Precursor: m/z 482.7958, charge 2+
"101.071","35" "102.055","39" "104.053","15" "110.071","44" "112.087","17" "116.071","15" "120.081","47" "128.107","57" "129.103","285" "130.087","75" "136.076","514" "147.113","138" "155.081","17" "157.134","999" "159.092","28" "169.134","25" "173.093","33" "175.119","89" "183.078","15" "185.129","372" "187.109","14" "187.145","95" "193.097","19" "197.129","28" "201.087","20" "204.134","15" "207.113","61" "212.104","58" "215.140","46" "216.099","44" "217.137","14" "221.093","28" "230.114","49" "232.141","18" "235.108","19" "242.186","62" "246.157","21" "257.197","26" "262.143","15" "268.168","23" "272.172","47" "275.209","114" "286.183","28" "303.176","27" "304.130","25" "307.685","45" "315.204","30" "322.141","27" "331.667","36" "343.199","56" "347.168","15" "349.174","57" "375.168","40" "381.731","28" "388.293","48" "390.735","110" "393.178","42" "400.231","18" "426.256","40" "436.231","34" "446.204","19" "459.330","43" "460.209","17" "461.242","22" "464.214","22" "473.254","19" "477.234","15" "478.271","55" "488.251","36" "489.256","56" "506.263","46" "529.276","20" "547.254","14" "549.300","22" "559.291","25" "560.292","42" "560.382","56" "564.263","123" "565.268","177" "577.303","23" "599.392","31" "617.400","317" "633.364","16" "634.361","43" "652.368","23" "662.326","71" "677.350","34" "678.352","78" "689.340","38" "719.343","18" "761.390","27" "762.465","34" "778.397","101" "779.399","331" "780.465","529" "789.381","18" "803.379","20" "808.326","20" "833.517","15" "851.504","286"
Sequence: LAYGTALKK, 99%
Modified residues: none
Calculated monoisotopic mass: 963.5753 Da
Explained intensity: 64%
Bond coverage: 8 of 8
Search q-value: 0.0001
Organism: Bombyx mori
Assigned peaks: y1+ at 147.113 | y2+ at 275.209 | y3+ at 388.293 | y4+ at 459.330 | y5+ at 560.382 | y6+ at 617.400 | y7+ at 780.465 | y7++ at 390.735 | y8+ at 851.504 | y8++ at 426.256 | b2+ at 185.129 | b5+ at 506.263 | b6+ at 577.303 | y1-H2O+ at 129.103 | y1-NH3+ at 130.087 | y2-H2O+ at 257.197 | y6-H2O+ at 599.392 | y7-H2O++ at 381.731 | b5-H2O+ at 488.251 | b6-H2O+ at 559.291 | a2+ at 157.134 | a5+ at 478.271 | internal TA-H2O at 155.081 | internal TA at 173.093 | internal YG-CO at 193.097 | internal AY-CO at 207.113 | internal GTA-H2O at 212.104 | internal YG at 221.093 | internal GTA at 230.114 | internal AY at 235.108 | internal LK at 242.186 | internal YGT-H2O at 304.130 | internal YGT at 322.141 | internal GTAL at 343.199 | internal AYGT at 393.178 | immonium Y at 136.076
Probably mixed in: RKDELNEAWQR [z=3] - y1+ at 175.119 | y2+ at 303.176 | b3+ at 400.231 | y3+ at 489.256 | b4+ at 529.276 | y4+ at 560.292 | y5+ at 689.340 | y6+ at 803.379

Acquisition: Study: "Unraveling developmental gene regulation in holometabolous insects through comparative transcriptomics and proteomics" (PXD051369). The sample was prepared from Bombyx mori. Experimental condition: material: whole animal; time: pupa, day 3 post-pupation; stage: pupa. Digested with trypsin. Fragmentation by HCD; spectra measured on Orbitrap Exploris 480.